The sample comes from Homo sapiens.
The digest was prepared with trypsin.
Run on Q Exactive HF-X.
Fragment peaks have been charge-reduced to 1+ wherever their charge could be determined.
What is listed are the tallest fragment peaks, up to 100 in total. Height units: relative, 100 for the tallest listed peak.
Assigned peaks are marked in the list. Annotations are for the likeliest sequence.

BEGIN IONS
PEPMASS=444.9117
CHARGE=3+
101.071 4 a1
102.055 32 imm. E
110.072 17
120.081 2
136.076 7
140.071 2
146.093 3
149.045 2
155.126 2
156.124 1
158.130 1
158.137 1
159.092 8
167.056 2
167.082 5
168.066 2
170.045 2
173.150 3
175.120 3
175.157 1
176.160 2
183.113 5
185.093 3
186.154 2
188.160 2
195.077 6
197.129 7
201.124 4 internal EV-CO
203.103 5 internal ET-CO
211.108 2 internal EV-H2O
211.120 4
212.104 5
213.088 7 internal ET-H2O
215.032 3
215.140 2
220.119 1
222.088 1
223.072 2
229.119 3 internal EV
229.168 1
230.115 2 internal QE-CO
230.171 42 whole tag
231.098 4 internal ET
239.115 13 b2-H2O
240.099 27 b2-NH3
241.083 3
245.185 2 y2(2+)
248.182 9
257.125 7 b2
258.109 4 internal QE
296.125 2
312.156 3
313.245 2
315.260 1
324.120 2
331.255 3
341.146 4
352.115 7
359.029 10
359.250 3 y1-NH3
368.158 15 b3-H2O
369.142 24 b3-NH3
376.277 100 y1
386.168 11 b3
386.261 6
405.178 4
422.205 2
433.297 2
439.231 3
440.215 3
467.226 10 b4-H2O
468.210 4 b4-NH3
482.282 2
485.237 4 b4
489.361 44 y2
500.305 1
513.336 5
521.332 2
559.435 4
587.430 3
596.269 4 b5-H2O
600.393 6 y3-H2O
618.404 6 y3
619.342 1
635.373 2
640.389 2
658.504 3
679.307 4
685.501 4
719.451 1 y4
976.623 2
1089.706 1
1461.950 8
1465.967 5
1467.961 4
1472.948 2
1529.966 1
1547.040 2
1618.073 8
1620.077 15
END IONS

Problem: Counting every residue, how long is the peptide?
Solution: 9 residues in total.

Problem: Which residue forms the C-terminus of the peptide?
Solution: Lysine, i.e. K.

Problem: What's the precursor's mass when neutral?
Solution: Subtract 1.00728 from the m/z and multiply the result by 3: 1331.713 Da.

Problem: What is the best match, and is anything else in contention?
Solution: QQEVETELK[TMT6plex] (almost certain)

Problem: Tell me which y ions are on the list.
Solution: y1, y2, y3 and y4.

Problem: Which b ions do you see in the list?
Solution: b2, b3 and b4.

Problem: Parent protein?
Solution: U1 small nuclear ribonucleoprotein 70 kDa (SNRNP70, P08621), residues 79 to 87.